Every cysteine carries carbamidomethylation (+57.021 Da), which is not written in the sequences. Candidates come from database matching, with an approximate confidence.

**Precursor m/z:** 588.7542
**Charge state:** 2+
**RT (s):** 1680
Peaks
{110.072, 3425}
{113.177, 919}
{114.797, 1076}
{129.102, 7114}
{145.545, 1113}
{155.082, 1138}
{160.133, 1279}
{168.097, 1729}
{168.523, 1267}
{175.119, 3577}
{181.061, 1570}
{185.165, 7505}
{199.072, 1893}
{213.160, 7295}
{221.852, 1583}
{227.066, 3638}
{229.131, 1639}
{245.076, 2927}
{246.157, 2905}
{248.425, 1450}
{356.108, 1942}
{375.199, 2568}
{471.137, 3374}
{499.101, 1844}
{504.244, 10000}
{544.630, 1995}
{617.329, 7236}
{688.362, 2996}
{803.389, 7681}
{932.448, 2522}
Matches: {"EDEDALEQ[Deamidated]AR": "99%"}
Molecular formula: C46H73N13O23
Monoisotopic mass: 1175.4942 Da
Precursor mass error: -0.3 ppm
Intensity explained: 55%
Protein match: Bromodomain-containing protein 4 (BRD4, O60885)
Neutral mass: 1175.494 Da
Stretches of unproven order: E1-D2
Annotation:
m/z 504.244: y4
m/z 803.389: y7
m/z 617.329: y5
m/z 227.066: b2-H2O
m/z 175.119: y1
m/z 471.137: b4-H2O
m/z 688.362: y6
m/z 245.076: b2
m/z 246.157: y2
m/z 375.199: y3
m/z 932.448: y8
m/z 356.108: b3-H2O
m/z 229.131: y2-NH3

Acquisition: The biological source of the sample is Homo sapiens. The proteins were cleaved with trypsin. Fragmentation method: HCD.